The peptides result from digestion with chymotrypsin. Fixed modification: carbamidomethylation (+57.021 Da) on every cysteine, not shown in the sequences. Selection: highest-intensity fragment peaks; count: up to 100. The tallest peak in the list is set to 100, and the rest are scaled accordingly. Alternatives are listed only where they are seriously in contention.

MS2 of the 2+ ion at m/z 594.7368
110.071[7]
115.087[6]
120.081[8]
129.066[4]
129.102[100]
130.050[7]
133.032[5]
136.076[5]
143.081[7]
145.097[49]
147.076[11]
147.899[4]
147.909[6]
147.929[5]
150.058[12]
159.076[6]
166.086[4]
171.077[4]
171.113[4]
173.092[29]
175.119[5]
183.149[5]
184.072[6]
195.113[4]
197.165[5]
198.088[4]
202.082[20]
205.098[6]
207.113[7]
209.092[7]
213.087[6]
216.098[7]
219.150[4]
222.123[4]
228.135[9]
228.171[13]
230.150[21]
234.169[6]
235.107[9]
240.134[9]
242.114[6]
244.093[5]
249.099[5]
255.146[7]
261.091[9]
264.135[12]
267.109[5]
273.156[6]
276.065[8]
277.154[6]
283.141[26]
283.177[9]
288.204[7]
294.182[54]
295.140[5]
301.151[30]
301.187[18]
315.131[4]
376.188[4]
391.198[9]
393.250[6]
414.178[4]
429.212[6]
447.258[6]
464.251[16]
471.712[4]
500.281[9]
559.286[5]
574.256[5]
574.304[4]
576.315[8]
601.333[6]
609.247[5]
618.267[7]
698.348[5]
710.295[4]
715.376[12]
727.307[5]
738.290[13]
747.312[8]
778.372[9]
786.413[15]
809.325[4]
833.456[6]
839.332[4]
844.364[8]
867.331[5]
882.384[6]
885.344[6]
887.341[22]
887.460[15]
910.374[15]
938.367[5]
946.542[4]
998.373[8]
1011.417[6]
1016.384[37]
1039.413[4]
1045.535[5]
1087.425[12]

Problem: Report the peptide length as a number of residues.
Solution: Peptide length = 9 residues.

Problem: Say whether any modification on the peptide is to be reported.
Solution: No modifications to list.

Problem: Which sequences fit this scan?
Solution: TAECRYEEM
Assignment confidence: high

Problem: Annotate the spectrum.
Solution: y1 150.058 | y5 727.307 | y6 887.341 | y7 1016.384 | y8 1087.425 | b2 173.092 | b5 618.267 | b7 910.374 | b8 1039.413 | y2-H2O 261.091 | y7-H2O 998.373 | a2 145.097 | a7 882.384 | a8 1011.417 | int. ECRY 609.247 | immonium Y 136.076

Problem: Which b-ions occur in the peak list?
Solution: b2, b5, b7 and b8.

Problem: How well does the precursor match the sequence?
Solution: Taking 594.7366 as the calculated m/z, the error equals +0.3 ppm.